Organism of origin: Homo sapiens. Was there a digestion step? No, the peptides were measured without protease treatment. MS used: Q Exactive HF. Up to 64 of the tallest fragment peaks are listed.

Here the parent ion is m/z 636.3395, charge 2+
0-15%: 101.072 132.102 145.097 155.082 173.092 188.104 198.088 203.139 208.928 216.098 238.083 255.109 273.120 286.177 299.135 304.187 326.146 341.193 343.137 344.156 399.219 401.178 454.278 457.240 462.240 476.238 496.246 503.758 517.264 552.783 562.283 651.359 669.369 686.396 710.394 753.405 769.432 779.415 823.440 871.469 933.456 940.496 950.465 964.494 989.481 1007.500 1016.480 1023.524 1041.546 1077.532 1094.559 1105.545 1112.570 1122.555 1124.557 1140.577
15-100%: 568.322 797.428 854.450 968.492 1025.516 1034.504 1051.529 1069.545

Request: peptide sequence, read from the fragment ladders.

In neutral form, the 2+ precursor at m/z 636.3395 has a mass of 1270.664 Da.

y series read C-terminus first; origin at water plus a proton (19.018):
y1 132.102: +113.084 = L/I
y2 203.139: +71.037 = A
y3 304.187: +101.048 = T
Last y ion to whole peptide (MH+): 967.48 = an unresolved gap

Reading the b ions from the N-terminus, with a proton (1.007) as the start:
b? 341.193: +340.186 = an unresolved gap
b? 454.278: +113.085 = L/I
b? 568.322: +114.044 = N
b? 669.369: +101.047 = T
b? 797.428: +128.059 = Q
b? 854.450: +57.022 = G
b? 968.492: +114.042 = N
b? 1069.545: +101.053 = T
b? 1140.577: +71.032 = A
Interval from the last b ion to the full peptide (MH+ less H2O): 113.08 = L/I

Putting the steps together: {340.186}LNTQGNTAL. This is not a full sequence. Mass does not tell L from I, so L stands for either.

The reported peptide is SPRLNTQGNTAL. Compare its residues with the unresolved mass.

340.186 = SPR (calculated 340.186)
Its calculated mass is 1270.663 Da, and the precursor gives 1270.664.

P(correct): 0.99
Fragment annotation:
- 101.072: immonium Q
- 132.102: y1
- 145.097: internal TA-CO
- 155.082: internal TA-H2O
- 173.092: internal TA
- 188.104: internal NT-CO
- 198.088: internal NT-H2O
- 203.139: y2
- 216.098: internal NT
- 255.109: internal GNT-H2O
- 273.120: internal GNT
- 286.177: y3-H2O
- 304.187: y3
- 326.146: internal NTQ-H2O
- 341.193: b3
- 344.156: internal NTQ
- 399.219: b7^2+
- 401.178: internal NTQG
- 454.278: b4
- 457.240: y5-H2O
- 476.238: b9-NH3^2+
- 562.283: b11-NH3^2+
- 568.322: b5
- 651.359: b6-H2O
- 669.369: b6
- 710.394: internal PRLNTQ
- 769.432: a7
- 779.415: b7-H2O
- 797.428: b7
- 854.450: b8
- 940.496: a9
- 968.492: b9
- 1041.546: a10
- 1051.529: b10-H2O
- 1069.545: b10
- 1140.577: b11